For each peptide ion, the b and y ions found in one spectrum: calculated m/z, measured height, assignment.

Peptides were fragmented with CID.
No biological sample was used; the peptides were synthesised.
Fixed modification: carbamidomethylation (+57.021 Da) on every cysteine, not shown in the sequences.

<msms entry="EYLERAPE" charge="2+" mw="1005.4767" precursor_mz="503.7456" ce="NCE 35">
<moz>245.113 293.113 316.150 357.693 406.197 430.219 439.224 472.251 535.240 601.294 691.341 714.378 762.378 859.431</moz>
<height>1.00 0.09 0.15 0.27 0.05 0.08 0.17 0.64 0.02 0.43 0.02 0.22 0.14 0.02</height>
<ion>"y2" "b2" "y3" "y6^2+" "b3" "b7^2+" "y7^2+" "y4" "b4" "y5" "b5" "y6" "b6" "b7"</ion>
</msms>

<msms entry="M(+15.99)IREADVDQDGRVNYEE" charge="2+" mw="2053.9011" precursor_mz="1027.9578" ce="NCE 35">
<moz>701.823 732.334 831.403 866.400 889.910 946.430 954.431 981.427 1074.488 1109.486 1189.515 1224.513 1323.581</moz>
<height>0.03 0.46 0.06 1.00 0.03 0.71 0.17 0.09 0.03 0.71 0.49 0.09 0.57</height>
<ion>"b12^2+" "b6" "b7" "y7" "b15^2+" "b8" "b16^2+" "y8" "b9" "y9" "b10" "y10" "y11"</ion>
</msms>

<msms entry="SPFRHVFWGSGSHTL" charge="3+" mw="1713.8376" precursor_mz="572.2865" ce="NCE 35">
<moz>233.150 313.164 362.698 370.208 422.701 436.232 457.241 488.262 496.235 514.262 529.272 545.769 557.783 601.294 625.320 629.809 658.315 673.325 692.349 724.389 741.855 765.884 814.410 844.395 871.457 991.463</moz>
<height>0.06 0.06 0.47 0.22 0.28 1.00 0.38 0.12 0.22 0.31 0.84 0.09 0.44 0.31 0.25 0.06 0.50 0.09 0.06 0.28 0.16 0.09 0.03 0.44 0.28 0.12</height>
<ion>"y2" "b5^2+" "b6^2+" "y3" "y8^2+" "b7^2+" "y4" "b4" "y9^2+" "y5" "b8^2+" "y10^2+" "b9^2+" "y6" "b5" "b11^2+" "y7" "b12^2+" "y12^2+" "b6" "b13^2+" "y13^2+" "y14^2+" "y8" "b7" "y9"</ion>
</msms>